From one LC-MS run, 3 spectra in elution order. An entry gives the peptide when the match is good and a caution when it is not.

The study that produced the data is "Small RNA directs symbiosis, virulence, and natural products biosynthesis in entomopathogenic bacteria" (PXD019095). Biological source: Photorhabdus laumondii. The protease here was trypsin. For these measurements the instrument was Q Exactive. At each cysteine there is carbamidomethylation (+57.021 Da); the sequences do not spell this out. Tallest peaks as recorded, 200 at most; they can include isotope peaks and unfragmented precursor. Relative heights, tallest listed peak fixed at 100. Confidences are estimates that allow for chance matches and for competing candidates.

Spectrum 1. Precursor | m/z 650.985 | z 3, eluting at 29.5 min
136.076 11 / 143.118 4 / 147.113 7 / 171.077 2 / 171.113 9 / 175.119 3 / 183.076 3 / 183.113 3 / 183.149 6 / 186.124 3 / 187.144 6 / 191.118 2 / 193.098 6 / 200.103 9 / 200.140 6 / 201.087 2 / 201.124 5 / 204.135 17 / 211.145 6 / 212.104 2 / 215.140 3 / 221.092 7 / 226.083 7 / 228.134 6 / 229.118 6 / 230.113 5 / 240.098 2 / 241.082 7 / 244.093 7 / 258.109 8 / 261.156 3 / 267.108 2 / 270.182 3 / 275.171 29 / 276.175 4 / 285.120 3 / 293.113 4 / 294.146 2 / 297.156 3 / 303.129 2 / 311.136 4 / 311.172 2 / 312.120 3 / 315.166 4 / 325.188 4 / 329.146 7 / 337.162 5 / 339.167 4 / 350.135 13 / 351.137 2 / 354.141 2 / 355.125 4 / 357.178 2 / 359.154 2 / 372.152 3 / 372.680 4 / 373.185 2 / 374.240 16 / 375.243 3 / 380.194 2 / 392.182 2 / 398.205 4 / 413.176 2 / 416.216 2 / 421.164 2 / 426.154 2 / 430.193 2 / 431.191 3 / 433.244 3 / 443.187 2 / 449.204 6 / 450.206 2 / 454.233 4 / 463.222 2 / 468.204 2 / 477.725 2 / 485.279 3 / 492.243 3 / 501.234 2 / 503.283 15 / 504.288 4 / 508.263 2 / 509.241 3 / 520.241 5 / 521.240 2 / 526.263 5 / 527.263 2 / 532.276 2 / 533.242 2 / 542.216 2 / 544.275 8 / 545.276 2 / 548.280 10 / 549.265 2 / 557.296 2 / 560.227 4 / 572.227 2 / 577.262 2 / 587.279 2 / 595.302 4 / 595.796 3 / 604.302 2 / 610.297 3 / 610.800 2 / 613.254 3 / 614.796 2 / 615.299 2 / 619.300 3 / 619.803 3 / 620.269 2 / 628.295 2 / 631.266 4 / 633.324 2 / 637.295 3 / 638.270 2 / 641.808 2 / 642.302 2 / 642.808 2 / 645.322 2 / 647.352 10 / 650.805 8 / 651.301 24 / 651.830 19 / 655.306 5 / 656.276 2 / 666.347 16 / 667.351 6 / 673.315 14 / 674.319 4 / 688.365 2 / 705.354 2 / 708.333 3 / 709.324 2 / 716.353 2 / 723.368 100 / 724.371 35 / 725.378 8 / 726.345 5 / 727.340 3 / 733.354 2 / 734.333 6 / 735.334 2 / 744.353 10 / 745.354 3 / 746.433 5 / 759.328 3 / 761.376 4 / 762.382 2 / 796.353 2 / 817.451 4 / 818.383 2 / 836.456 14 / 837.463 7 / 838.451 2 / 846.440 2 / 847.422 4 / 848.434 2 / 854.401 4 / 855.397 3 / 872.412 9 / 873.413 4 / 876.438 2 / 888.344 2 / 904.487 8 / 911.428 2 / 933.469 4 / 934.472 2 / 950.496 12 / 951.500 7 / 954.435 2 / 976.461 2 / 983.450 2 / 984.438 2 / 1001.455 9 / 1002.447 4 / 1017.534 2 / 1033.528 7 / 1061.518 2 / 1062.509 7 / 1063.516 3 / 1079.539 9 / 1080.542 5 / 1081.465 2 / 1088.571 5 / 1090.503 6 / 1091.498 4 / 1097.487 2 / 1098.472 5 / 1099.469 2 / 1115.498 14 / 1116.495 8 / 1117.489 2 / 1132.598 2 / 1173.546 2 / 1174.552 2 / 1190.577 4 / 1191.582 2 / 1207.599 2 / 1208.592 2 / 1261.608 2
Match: not identified

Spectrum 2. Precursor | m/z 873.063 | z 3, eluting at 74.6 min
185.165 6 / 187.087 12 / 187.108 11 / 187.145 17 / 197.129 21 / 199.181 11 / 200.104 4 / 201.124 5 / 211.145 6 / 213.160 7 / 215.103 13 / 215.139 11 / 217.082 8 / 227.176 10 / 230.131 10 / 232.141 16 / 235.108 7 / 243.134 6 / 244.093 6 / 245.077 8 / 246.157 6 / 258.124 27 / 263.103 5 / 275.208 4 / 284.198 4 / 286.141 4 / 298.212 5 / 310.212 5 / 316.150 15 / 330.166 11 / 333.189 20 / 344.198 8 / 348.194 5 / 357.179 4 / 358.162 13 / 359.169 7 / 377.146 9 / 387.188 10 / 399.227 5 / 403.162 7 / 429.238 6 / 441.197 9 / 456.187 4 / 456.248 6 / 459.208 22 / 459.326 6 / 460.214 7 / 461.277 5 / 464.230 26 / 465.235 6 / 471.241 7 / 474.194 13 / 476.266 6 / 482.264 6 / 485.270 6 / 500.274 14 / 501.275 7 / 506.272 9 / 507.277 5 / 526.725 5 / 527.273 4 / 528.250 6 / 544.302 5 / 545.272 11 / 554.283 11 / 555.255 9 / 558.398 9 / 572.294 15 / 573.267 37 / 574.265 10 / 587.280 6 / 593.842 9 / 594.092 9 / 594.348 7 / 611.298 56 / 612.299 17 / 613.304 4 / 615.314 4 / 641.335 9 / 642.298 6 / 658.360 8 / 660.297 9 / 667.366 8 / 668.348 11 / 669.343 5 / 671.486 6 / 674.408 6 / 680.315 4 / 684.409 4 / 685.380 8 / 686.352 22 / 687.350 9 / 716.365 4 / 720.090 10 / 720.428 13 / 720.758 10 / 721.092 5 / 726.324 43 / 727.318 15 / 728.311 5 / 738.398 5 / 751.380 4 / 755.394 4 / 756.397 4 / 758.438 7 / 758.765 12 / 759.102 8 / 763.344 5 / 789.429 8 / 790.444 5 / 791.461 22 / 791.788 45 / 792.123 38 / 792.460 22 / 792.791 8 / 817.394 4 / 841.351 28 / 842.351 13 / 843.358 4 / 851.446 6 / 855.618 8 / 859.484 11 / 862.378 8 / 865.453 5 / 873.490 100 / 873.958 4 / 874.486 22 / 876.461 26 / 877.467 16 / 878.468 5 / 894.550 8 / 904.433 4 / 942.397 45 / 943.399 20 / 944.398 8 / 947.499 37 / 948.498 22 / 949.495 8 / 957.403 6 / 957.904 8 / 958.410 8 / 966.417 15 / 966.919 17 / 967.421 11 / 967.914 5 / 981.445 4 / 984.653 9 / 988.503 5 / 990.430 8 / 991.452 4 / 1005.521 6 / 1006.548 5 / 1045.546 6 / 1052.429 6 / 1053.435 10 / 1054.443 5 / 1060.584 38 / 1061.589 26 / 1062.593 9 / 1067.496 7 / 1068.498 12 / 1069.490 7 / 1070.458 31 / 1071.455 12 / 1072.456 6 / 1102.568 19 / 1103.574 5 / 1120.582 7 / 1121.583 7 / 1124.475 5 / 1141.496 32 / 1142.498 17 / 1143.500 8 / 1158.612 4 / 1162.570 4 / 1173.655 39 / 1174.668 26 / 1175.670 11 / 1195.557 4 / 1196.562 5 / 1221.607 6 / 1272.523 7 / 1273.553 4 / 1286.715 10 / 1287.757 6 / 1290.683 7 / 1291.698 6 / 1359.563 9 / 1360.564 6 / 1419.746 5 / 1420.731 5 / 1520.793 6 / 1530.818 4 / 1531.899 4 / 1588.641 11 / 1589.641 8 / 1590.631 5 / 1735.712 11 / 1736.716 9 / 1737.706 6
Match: none found

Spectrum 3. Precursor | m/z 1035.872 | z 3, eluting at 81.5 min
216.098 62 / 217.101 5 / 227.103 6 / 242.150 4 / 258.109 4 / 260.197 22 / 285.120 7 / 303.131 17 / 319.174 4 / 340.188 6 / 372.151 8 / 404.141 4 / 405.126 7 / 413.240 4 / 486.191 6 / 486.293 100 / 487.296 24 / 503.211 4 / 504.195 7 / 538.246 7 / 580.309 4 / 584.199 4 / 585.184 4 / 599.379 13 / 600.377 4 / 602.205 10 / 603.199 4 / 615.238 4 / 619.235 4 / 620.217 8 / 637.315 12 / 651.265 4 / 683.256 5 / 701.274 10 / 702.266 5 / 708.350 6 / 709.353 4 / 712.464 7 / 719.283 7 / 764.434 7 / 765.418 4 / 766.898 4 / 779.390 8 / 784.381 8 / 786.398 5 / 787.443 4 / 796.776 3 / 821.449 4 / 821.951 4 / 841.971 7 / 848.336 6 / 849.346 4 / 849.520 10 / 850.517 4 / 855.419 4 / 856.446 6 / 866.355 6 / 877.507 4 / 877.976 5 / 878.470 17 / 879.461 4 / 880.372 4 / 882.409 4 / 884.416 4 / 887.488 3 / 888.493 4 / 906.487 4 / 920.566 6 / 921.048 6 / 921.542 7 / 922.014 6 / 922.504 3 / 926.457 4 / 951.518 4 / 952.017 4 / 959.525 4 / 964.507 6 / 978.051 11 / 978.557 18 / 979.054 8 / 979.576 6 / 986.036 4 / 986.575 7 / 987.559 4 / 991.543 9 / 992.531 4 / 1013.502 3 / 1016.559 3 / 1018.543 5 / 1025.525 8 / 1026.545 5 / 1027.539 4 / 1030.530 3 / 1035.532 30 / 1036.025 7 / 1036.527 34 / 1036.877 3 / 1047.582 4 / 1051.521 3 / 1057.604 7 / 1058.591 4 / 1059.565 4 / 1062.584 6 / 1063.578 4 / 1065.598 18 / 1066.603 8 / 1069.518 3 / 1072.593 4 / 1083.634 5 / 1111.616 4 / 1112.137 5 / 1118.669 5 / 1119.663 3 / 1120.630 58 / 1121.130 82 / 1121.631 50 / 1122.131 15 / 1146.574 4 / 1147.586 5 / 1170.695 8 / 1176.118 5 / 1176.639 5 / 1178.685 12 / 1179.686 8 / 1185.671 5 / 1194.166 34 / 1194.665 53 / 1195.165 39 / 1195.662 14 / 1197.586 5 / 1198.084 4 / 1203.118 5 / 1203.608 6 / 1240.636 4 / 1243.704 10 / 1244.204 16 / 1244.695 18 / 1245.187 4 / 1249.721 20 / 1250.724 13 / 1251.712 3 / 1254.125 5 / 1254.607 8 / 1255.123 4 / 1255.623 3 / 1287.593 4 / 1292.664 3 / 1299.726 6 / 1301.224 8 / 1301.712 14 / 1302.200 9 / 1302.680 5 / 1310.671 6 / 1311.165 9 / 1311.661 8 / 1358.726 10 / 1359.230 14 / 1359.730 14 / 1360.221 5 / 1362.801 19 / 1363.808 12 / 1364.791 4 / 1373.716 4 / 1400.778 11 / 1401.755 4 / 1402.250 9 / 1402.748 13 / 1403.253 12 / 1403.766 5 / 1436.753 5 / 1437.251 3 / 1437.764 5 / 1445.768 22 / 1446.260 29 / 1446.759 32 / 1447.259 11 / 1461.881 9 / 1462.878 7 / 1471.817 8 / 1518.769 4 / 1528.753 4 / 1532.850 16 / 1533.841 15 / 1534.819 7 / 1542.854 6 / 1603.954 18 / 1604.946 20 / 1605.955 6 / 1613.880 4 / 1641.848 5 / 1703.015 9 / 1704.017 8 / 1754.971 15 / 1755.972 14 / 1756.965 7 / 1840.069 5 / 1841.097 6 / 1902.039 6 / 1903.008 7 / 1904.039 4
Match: unidentified
Seems to contain ions of: SQSSNDVFPTAMHVAAVIALSEHLIPELK, 3+, precursor 1035.54. Ions: b2 216.098, y2 260.197, b3 303.131, y4 486.293, y5 599.379, b6 619.235, y6 712.464, y7 849.520, y8 978.557, y9 1065.598, y10 1178.685, y11 1249.721, y12 1362.801, y13 1461.881, y15 1603.954, y16 1703.015, y17 1840.069